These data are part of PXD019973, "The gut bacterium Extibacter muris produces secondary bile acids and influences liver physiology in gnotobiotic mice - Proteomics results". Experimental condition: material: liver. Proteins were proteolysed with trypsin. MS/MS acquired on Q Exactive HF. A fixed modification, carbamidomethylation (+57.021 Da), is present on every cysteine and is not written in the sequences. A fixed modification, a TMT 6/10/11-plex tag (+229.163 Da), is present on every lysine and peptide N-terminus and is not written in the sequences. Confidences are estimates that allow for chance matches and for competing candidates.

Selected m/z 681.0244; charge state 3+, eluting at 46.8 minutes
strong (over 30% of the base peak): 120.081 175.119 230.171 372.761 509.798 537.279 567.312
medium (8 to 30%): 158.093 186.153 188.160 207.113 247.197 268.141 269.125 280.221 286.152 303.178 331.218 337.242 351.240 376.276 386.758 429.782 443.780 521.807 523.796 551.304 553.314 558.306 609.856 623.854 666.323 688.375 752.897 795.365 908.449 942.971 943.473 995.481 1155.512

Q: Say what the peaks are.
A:
175.12: y(1) +R
303.18: y(2) +Q
537.28: y(4) +SF
666.32: y(5) +E
795.37: y(6) +E
908.45: y(7) +I
995.48: y(8) +S
1155.51: y(9) +C
351.24: b(2)++ +KN
386.76: b(3)++ +A
443.78: b(4)++ +N
523.80: b(5)++ +C
567.31: b(6)++ +S
623.85: b(7)++ +I
688.38: b(8)++ +E
752.90: b(9)++ +E
158.09: y(1)-NH3
286.15: y(2)-NH3
558.31: b(6)-H2O++
120.08: F immonium
230.17: tag ion

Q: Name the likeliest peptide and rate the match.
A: KNANCSIEESFQR 0.99

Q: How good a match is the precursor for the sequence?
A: Theoretical m/z 681.0227; mass error +2.4 ppm.

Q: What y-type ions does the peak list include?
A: y1, y2, y4, y5, y6, y7, y8 and y9.

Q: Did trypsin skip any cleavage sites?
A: 1, on the C-terminal side of K1.

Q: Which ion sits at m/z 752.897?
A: The peak at m/z 752.897 is assigned to b(9)++, which represents the first 9 residues (KNANCSIEE), charge 2+.